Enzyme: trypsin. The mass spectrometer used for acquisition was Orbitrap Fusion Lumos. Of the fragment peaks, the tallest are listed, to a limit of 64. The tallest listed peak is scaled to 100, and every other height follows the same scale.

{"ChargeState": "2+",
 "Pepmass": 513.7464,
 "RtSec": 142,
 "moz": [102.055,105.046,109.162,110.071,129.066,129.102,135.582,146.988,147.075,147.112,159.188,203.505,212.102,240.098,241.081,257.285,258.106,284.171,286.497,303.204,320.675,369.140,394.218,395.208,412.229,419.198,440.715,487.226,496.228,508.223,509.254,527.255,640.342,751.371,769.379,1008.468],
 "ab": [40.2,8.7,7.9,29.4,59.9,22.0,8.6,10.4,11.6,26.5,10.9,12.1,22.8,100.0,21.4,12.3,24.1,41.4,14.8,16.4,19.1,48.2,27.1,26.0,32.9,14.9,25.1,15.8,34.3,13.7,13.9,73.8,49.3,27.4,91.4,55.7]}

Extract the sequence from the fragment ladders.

Since the precursor at m/z 513.7464 has charge 2+, its neutral mass is 1025.478 Da.

From the C-terminus, the y series, with water plus one proton (19.018) as its origin:
y1 147.112: +128.094 = K
y2 284.171: +137.059 = H
y3 412.229: +128.058 = Q
y4 527.255: +115.026 = D
y5 640.342: +113.087 = L/I
y6 769.379: +129.037 = E
Remaining mass between the last y ion and MH+: 257.11 = a gap (could be A + W, or E + Q, in either order)

Together the steps give [gap 257.11]ELDQHK, with each open stretch written as its mass. Read L as L or I.

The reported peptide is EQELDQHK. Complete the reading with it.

- EQ: calculated 257.101, observed 257.11
The whole peptide comes to 1025.478 Da, against 1025.478 measured.

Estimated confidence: almost certain
Peak labels: 240.10 b2-H2O; 769.38 y6; 527.26 y4; 640.34 y5; 369.14 b3-H2O; 284.17 y2; 102.06 a1; 412.23 y3; 110.07 immonium H; 751.37 y6-H2O; 394.22 y3-H2O; 147.11 y1; 395.21 y3-NH3; 440.72 y7-NH3 2+; 258.11 b2; 129.10 y1-H2O; 241.08 b2-NH3; 320.68 y5 2+